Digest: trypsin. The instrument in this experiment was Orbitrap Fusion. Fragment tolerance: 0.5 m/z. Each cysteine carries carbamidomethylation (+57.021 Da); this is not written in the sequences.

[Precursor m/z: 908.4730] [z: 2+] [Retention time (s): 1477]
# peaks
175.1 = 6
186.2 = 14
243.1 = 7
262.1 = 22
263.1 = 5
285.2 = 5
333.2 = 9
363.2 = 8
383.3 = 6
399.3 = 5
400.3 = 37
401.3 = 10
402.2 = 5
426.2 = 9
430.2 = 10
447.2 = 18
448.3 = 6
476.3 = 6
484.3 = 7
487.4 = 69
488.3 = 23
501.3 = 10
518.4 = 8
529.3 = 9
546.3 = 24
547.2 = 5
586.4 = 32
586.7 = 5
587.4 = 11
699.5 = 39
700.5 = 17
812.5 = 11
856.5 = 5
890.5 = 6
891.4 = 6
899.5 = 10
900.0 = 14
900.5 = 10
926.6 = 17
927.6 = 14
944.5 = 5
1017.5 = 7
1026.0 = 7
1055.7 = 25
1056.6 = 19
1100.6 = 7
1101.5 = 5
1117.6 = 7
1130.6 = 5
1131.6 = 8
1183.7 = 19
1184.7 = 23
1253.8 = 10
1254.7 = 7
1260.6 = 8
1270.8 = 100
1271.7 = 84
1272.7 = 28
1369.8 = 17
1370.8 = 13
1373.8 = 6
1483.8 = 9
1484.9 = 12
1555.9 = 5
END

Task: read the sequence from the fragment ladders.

The precursor, m/z 908.4730 with charge state 2+, has neutral mass 1814.931 Da.

y ions read from the C-terminal end; the starting point is water plus a proton (19.018):
y1 175.1: +156.1 = R
y(n) 400.3: +225.2 = a gap (could be K/Q + P, in either order)
y(n) 487.4: +87.1 = S
y(n) 586.4: +99.0 = V
y(n) 699.5: +113.1 = L/I
y(n) 812.5: +113.0 = L/I
y(n) 926.6: +114.1 = N
y(n) 1055.7: +129.1 = E
y(n) 1183.7: +128.0 = K/Q
y(n) 1270.8: +87.1 = S
y(n) 1369.8: +99.0 = V
y(n) 1483.8: +114.0 = N
End of the y ladder to MH+: 332.1 = an open gap

b series, reading in from the N-terminus, initial value a proton (1.007):
b2 262.1: +261.1 = a gap (could be C(+57.02) + T, or F + N, or M(+15.99) + N, in either order)
b3 333.2: +71.1 = A
b4 447.2: +114.0 = N
b5 546.3: +99.1 = V
b(n) 890.5: +344.2 = an open gap
b(n) 1117.6: +227.1 = a gap (could be A + R, or K/Q + V, or L/I + N, in either order)

Putting the steps together: [261.1]ANVS(K/Q)ENLLVS[225.2]R. This is not a full sequence. Any L could be I.

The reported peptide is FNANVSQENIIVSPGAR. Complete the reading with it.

FN weighs 261.111, for the gap of 261.1.
PGA weighs 225.111, for the gap of 225.2.
Its calculated mass is 1814.928 Da, and the precursor gives 1814.931.

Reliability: 99%
Fragment ions:
mz,ion
175.1,y1
262.1,b2
285.2,y3-H2O
333.2,b3
383.3,y4-NH3
400.3,y4
401.3,y4 iso1
430.2,b4-NH3
447.2,b4
448.3,b4 iso1
487.4,y5
488.3,y5 iso1
518.4,a5
529.3,b5-NH3
546.3,b5
547.2,b5 iso1
586.4,y6
699.5,y7
700.5,y7 iso1
812.5,y8
890.5,b8
899.5,precursor-H2O++
926.6,y9
1055.7,y10
1056.6,y10 iso1
1100.6,b10-NH3
1101.5,b10-NH3 iso1
1117.6,b10
1183.7,y11
1253.8,y12-NH3
1254.7,y12-NH3 iso1
1270.8,y12
1271.7,y12 iso1
1369.8,y13
1370.8,y13 iso1
1483.8,y14